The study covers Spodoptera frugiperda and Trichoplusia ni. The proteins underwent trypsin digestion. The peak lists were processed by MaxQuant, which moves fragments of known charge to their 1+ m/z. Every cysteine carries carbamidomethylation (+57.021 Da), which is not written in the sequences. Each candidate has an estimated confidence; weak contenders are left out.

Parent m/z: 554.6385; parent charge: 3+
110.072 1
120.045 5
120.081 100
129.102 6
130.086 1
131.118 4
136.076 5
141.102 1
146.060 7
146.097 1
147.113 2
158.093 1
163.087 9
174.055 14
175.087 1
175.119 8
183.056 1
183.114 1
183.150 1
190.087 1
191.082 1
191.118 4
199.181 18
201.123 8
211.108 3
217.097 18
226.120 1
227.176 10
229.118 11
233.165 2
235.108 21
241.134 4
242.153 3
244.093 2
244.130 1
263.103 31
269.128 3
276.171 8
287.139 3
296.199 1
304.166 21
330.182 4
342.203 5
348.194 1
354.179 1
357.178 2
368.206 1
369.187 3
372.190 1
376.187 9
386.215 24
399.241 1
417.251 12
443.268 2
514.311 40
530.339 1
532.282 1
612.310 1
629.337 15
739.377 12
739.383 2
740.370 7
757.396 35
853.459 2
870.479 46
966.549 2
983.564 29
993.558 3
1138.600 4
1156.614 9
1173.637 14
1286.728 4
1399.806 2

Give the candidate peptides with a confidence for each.
  FDLLW[+3.9949]LIQDKPNR, high, 90%

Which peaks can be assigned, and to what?
immonium F 120.081 | y1-NH3 158.093 | y1 175.119 | int LL-CO 199.181 | int DL-CO 201.123 | int LL 227.176 | int DL 229.118 | a2 235.108 | int QD 244.093 | int DK 244.130 | b2 263.103 | int LW[+3.9949]-CO 276.171 | int LW[+3.9949] 304.166 | int DLL 342.203 | a3 348.194 | int IQD 357.178 | y3-H2O 368.206 | y3-NH3 369.187 | int QDK 372.190 | b3 376.187 | y3 386.215 | int LLW[+3.9949] 417.251 | y4 514.311 | y5-NH3 612.310 | y5 629.337 | y6-H2O 739.383 | y6-NH3 740.370 | y6 757.396 | y7-NH3 853.459 | y7 870.479 | y8 983.564 | y9-NH3 1156.614 | y9 1173.637 | y10 1286.728 | y11 1399.806

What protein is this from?
DNA replication licensing factor MCM7 (LOC118262492, A0A2H1V398, Spodoptera frugiperda), residues 515 to 527; it is shared, with other genes numbering 1.

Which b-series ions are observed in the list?
b2 and b3.